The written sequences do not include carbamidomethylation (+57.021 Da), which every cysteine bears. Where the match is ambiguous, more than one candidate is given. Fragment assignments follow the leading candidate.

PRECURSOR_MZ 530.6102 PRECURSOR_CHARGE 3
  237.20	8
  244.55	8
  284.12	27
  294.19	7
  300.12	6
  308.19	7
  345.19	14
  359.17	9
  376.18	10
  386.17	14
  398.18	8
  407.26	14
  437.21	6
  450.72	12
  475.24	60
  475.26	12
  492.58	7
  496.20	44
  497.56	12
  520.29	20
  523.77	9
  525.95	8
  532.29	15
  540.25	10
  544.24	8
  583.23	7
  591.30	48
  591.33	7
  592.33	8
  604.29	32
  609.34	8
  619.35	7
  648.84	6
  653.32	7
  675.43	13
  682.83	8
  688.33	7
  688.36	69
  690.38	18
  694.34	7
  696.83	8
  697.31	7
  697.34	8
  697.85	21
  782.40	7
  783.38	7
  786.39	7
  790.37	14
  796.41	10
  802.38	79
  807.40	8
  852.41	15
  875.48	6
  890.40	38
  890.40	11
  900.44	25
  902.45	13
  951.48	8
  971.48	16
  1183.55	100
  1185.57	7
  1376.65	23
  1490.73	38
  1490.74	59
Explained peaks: [(1183.55, "y(11)"), (688.36, "y(6)"), (1490.74, "y(14)"), (591.30, "y(5)"), (496.20, "internal PDAPD"), (284.12, "internal PDA"), (900.44, "y(8)"), (1376.65, "y(13)-NH3"), (690.38, "b(7)"), (971.48, "y(9)"), (407.26, "b(4)"), (902.45, "b(9)"), (450.72, "y(8)++"), (697.34, "y(13)++"), (688.33, "y(13)-H2O++"), (619.35, "b(6)"), (300.12, "internal DPS"), (648.84, "y(12)++")]
Likeliest peptide: VPPLPDAPDPSDKNK
Estimated confidence: very strong, 99%
Modifications: none
Chemical formula: C70H112N18O24
Error: -0.6 ppm
Share of listed intensity explained: 44%
Cleavages seen: 8 of 14
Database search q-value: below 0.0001
Organism: Caulobacter vibrioides
Measured neutral mass: 1588.809 Da
Stretches of unproven order: P5-D6, P8-D9, S11-K15

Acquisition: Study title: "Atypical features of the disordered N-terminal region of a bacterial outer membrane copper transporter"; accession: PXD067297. The analysed material came from Caulobacter vibrioides NA1000. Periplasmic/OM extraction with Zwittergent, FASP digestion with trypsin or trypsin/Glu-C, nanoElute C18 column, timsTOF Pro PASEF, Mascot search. Protease used: trypsin. MS instrument: timsTOF Pro.